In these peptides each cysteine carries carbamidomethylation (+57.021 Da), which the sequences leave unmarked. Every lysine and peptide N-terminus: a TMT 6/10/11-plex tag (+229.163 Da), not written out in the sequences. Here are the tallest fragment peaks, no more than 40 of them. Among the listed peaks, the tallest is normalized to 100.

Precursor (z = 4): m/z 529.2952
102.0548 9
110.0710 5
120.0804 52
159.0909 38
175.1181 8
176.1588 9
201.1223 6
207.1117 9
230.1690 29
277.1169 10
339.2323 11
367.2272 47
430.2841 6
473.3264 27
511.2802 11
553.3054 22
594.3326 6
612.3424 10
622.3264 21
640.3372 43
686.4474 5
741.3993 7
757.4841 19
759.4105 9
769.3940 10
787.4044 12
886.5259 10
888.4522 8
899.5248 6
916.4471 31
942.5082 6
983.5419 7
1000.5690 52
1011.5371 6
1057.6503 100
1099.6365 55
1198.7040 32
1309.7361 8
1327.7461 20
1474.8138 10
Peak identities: y2 at 473.33; y4 at 686.45; y5 at 757.48; y6 at 886.53; y7 at 1000.57; y8 at 1099.64; y9 at 1198.70; y10 at 1327.75; y11 at 1474.81; b1 at 367.23; b2 at 553.31; b3 at 640.34; b4 at 787.40; b5 at 916.45; y7-NH3 at 983.54; y10-H2O at 1309.74; b3-H2O at 622.33; b4-H2O at 769.39; a1 at 339.23; a3 at 612.34; a4 at 759.41; a5 at 888.45; internal FE at 277.12; imm. E at 102.05; imm. H at 110.07; imm. F at 120.08; imm. W at 159.09; tag ion at 230.17
Sequence: HWSFEVVNEAGRPK
Confidence in the match: 99%
Other possibilities: -
Modifications: only the fixed ones; Precursor mass error: +2.0 ppm; Intensity explained: 77%; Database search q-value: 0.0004; Source protein: Heat shock protein 70 (NEMVEDRAFT_v1g195315, A7T144); Location: 89-102; Protein's organism: Nematostella vectensis

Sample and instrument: Source organism: Nematostella vectensis. Experimental condition: material: decellularized mesoglea (extracellular matrix). Digestion protease: trypsin. MS used: Q Exactive.